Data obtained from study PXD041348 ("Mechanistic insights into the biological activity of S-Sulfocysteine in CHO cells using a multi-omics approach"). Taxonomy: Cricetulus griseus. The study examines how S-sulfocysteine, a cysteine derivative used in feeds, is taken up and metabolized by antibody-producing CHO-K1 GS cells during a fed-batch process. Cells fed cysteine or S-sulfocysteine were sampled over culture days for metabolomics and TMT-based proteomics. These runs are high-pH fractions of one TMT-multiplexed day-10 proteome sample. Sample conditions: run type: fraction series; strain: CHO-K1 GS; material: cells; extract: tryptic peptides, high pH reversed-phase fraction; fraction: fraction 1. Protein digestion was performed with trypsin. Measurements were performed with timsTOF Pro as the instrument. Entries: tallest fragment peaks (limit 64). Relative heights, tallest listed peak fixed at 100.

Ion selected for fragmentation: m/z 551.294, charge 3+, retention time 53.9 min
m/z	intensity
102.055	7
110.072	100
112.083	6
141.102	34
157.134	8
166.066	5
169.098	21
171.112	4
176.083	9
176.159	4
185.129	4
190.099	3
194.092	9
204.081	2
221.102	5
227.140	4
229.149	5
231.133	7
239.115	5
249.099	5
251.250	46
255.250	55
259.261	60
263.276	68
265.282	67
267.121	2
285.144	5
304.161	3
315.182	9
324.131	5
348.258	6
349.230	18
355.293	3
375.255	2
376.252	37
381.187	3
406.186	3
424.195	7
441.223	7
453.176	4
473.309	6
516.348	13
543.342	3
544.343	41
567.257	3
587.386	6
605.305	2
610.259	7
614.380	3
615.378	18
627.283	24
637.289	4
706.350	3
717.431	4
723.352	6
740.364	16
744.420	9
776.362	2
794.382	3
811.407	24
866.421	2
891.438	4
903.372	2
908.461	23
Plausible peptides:
* [TMTpro]-APAAEPAIGEHER (confidence 99%)
Modified residues: a TMTpro tag on the N-terminus
Monoisotopic mass: 1650.8650 Da
Intensity explained: 51%
Bonds covered: 10 of 12
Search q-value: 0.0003
Source protein: CCAAT/enhancer-binding protein (A0A8C2LE83)
Organism: Cricetulus griseus
Observed mass: 1650.860 Da
Order not shown by the fragments: G9-E10, E12-R13
Fragment assignments:
m/z 102.055: imm E
m/z 110.072: imm H
m/z 141.102: int PA-CO
m/z 157.134: int AI-CO
m/z 169.098: int PA
m/z 171.112: int IG
m/z 185.129: int AI
m/z 304.161: y2
m/z 324.131: int GEH
m/z 348.258: a1
m/z 376.252: b1
m/z 424.195: y3-NH3
m/z 441.223: y3
m/z 453.176: int GEHE
m/z 473.309: b2
m/z 516.348: a3
m/z 544.343: b3
m/z 587.386: a4
m/z 605.305: int PAIGEH
m/z 610.259: y5-NH3
m/z 615.378: b4
m/z 627.283: y5
m/z 723.352: y6-NH3
m/z 740.364: y6
m/z 744.420: b5
m/z 794.382: y7-NH3
m/z 811.407: y7
m/z 891.438: y8-NH3
m/z 908.461: y8